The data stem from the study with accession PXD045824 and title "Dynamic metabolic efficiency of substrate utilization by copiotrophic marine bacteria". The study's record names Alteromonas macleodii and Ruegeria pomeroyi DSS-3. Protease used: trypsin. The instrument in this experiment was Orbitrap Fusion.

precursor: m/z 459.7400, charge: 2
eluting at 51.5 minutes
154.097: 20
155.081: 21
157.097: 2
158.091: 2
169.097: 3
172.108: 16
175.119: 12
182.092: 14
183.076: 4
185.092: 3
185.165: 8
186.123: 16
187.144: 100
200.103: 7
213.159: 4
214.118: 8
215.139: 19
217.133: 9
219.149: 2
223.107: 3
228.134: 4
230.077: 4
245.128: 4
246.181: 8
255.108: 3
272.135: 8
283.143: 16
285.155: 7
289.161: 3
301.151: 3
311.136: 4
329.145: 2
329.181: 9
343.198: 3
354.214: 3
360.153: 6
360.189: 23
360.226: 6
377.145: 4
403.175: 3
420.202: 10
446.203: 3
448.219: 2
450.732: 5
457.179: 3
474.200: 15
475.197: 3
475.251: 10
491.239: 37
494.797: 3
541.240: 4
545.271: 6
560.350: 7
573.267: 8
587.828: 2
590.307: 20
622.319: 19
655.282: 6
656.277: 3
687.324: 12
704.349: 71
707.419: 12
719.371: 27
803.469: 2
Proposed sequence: QAPFDNVK
Match probability: 0.90
Could also be: nothing close
Molecular formula: C41H63N11O13 | Calculated monoisotopic mass: 917.4607 Da | Matched intensity: 27% | Bonds covered: 5 of 7 | Source protein: Peptide/opine/nickel uptake family ABC transporter, periplasmic substrate-binding protein (SPO0101, Q5LWP6) | Taxon: Ruegeria pomeroyi | Order taken from the database: Q1-A2, V7-K8
Fragment assignments: y2 at 246.181, y3 at 360.226, y4 at 475.251, y5 at 622.319, y6 at 719.371, y6 2+ at 360.189, b2 at 200.103, y3-NH3 at 343.198, b2-H2O at 182.092, b2-NH3 at 183.076, b5-H2O at 541.240, b6-H2O at 655.282, a2 at 172.108, prec-H2O 2+ at 450.732, DNV internal at 329.145, PFD internal at 360.153, FDN internal at 377.145, PFDN internal at 474.200, PFDNV internal at 573.267
Looks chimeric with: TLNVAMNR, charge 2, m/z 459.74; its peaks: y1 at 175.119, b2 at 215.139, y2 at 289.161, b3 at 329.181, y3 at 420.202, y4 at 491.239, y5 at 590.307, y6 at 704.349